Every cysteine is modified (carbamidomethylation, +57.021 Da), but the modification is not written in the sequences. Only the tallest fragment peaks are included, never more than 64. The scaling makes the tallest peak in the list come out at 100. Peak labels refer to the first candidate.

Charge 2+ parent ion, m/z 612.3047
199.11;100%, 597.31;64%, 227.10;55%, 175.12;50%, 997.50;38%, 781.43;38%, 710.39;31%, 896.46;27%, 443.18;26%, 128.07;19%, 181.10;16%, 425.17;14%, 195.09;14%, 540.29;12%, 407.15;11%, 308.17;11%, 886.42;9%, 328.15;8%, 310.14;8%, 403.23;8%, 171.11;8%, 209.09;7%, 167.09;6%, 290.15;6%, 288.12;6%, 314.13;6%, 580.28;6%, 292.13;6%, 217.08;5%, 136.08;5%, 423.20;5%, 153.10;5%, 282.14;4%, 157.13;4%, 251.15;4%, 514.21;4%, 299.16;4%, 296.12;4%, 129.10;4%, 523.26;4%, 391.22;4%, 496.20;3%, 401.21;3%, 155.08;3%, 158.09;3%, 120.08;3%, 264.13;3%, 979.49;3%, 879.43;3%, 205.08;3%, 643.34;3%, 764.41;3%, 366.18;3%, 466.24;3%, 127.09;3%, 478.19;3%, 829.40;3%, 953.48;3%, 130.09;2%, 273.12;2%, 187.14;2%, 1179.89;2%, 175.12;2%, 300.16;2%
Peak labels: a2 = 199.11 | y5 = 597.31 | b2 = 227.10 | y1 = 175.12 | y9 = 997.50 | y7 = 781.43 | y6 = 710.39 | y8 = 896.46 | b4 = 443.18 | a1 = 128.07 | b4-H2O = 425.17 | int(GH) = 195.09 | y4 = 540.29 | int(IGH) = 308.17 | b3 = 328.15 | b3-H2O = 310.14 | y3 = 403.23 | int(IG) = 171.11 | b2-H2O = 209.09 | int(GH-CO) = 167.09 | y2 = 290.15 | int(ATD) = 288.12 | y5-NH3 = 580.28 | int(TD) = 217.08 | int(GHLD) = 423.20 | int(HL) = 251.15 | b5 = 514.21 | y5^2 = 299.16 | y4-NH3 = 523.26 | y7^2 = 391.22 | b5-H2O = 496.20 | y1-NH3 = 158.09 | y9-H2O = 979.49 | y8-NH3 = 879.43 | y7-NH3 = 764.41 | int(HLD) = 366.18 | y2-NH3 = 273.12 | a3 = 300.16
Proposed sequence: [Delta:H(2)C(2)]-EATDAIGHLDR [probable, 85%]
Modifications: an acetaldehyde adduct on the N-terminus | Precursor mass error: +0.5 ppm | Bonds covered: 9 of 10 | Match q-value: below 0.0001 | From protein: Interleukin enhancer-binding factor 3 (ILF3, Q12906) | Location: 298-308 | Organism: Homo sapiens | Measured neutral mass: 1222.595 Da | Order not shown by the fragments: E1-A2

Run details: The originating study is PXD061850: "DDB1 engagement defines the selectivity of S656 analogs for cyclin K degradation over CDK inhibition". Biological source: Homo sapiens. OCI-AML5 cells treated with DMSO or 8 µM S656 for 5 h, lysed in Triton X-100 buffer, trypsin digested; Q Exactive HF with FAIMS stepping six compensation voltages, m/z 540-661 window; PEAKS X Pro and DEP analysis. The sample: strain: OCI-AML5; material: cells. The proteins underwent trypsin digestion. The instrument in this experiment was Q Exactive HF; ions were fragmented by HCD.